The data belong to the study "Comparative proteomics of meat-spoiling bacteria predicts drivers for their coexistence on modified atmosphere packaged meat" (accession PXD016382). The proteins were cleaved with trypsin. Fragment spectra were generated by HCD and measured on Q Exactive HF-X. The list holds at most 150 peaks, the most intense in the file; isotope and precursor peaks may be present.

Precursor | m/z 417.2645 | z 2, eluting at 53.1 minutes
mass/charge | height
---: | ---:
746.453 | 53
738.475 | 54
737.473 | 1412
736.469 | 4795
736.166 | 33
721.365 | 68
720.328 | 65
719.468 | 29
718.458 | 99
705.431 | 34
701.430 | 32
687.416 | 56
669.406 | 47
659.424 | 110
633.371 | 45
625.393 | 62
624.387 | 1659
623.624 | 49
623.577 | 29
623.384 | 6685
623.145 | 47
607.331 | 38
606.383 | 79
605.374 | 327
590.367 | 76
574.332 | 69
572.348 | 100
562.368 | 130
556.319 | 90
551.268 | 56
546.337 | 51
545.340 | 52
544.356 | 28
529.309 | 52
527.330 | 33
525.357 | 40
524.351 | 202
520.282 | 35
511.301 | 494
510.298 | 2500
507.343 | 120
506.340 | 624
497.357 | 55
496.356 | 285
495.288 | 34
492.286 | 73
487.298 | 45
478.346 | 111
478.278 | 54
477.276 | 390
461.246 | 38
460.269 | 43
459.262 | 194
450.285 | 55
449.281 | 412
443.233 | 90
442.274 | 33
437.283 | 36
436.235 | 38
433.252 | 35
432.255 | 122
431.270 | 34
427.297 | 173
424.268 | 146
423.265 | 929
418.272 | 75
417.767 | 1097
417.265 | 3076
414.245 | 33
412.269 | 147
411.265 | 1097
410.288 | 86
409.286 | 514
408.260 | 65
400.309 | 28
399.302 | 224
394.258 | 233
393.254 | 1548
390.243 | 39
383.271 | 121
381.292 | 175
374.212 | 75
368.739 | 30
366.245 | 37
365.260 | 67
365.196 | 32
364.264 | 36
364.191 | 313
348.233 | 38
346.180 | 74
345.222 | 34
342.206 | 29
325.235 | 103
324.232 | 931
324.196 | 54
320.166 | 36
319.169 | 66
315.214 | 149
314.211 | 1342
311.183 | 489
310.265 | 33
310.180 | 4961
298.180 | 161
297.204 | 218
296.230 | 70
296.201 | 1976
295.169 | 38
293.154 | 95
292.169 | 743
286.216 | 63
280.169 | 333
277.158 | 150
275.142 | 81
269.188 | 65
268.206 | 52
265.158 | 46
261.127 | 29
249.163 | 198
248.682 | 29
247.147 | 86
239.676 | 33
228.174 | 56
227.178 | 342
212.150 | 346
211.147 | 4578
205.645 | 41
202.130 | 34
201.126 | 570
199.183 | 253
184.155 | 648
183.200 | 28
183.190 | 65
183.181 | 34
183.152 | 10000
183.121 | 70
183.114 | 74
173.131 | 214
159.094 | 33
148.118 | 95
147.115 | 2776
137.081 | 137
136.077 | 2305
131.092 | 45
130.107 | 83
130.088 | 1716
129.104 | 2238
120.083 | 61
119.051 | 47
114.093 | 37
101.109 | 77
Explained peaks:
mz,ion
147.12,y1
310.18,y2
423.27,y3
510.30,y4
623.38,y5
736.47,y6
368.74,y6(2+)
211.15,b2
324.23,b3
411.27,b4
524.35,b5
687.42,b6
129.10,y1-H2O
130.09,y1-NH3
292.17,y2-H2O
293.15,y2-NH3
492.29,y4-H2O
605.37,y5-H2O
718.46,y6-H2O
393.25,b4-H2O
506.34,b5-H2O
669.41,b6-H2O
183.15,a2
383.27,a4
496.36,a5
659.42,a6
408.26,p-H2O(2+)
417.27,p(2+)
173.13,LS-CO internal
183.11,LS-H2O internal
199.18,LL-CO internal
201.13,LS internal
227.18,LL internal
249.16,IY-CO internal
277.16,IY internal
296.20,LLS-H2O internal
314.21,LLS internal
346.18,SIY-H2O internal
364.19,SIY internal
427.30,LLSI internal
477.28,LSIY internal
101.11,imm. K
136.08,imm. Y
130.11,y1-H2O 13C
131.09,y1-NH3 13C
137.08,imm. Y 13C
148.12,y1 13C
202.13,LS internal 13C
212.15,b2 13C
297.20,LLS-H2O internal 13C
311.18,y2 13C
315.21,LLS internal 13C
325.24,b3 13C
365.20,SIY internal 13C
394.26,b4-H2O 13C
412.27,b4 13C
417.77,p(2+) 13C
418.27,p(2+) 13C2
424.27,y3 13C
478.28,LSIY internal 13C
497.36,a5 13C
507.34,b5-H2O 13C
511.30,y4 13C
525.36,b5 13C
606.38,y5-H2O 13C
624.39,y5 13C
625.39,y5 13C2
737.47,y6 13C
738.48,y6 13C2
Top hit: PLLSIYK, 99%
Chemical formula: C41H68N8O10
Error: +10.3 ppm
Intensity explained: 91%
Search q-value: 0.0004
Peptide ends: one end was not made by the enzyme
Stretches of unproven order: none